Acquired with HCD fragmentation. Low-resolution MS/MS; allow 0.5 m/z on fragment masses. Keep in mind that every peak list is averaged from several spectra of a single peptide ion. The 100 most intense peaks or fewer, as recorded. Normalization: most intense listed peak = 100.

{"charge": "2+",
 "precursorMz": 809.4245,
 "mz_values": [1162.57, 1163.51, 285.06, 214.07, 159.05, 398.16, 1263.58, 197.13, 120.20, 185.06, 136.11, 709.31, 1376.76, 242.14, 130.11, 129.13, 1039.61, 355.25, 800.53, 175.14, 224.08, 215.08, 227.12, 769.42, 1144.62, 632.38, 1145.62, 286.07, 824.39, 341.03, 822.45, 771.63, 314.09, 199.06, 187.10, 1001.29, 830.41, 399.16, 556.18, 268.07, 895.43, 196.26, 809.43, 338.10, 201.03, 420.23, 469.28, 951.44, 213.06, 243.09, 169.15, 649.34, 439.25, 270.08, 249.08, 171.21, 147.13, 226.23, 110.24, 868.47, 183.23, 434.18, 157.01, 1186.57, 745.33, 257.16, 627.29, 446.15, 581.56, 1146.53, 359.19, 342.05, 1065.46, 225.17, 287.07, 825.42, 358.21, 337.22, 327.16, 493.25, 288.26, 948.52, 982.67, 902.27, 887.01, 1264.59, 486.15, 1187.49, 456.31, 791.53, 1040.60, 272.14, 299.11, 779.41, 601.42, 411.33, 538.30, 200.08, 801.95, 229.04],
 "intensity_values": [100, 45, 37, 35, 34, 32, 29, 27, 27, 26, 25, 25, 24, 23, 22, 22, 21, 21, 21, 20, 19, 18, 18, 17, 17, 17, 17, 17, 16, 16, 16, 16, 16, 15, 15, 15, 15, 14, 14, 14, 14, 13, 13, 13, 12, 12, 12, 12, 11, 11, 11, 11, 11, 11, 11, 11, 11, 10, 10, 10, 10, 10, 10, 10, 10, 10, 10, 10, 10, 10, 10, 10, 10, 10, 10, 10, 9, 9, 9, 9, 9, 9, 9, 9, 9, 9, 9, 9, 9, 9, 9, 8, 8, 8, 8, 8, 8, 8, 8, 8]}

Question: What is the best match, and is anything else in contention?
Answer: QLLTPNELFQMAGR
Assignment confidence: very strong, 99%

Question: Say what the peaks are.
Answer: 120.20 -> imm(F); 175.14 -> y1+; 214.07 -> a2+; 224.08 -> b2-H2O+; 242.14 -> b2+; 285.06 -> y3-H2O+; 327.16 -> a3+; 337.22 -> b3-H2O+; 355.25 -> b3+; 434.18 -> y4+; 439.25 -> b4-NH3+; 456.31 -> b4+; 632.38 -> y11++; 649.34 -> b6-H2O+; 709.31 -> y6+; 779.41 -> b7-NH3+; 800.53 -> precursor-H2O++; 822.45 -> y7+; 951.44 -> y8+; 1065.46 -> y9+; 1162.57 -> y10+; 1163.51 -> y10+ 13C; 1263.58 -> y11+; 1264.59 -> y11+ 13C; 1376.76 -> y12+

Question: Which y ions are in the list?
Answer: y1, y4, y6, y7, y8, y9, y10, y11 and y12.

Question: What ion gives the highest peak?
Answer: m/z 1162.57 is labelled y10+, which refers to the last 10 residues (PNELFQMAGR), charge 1+.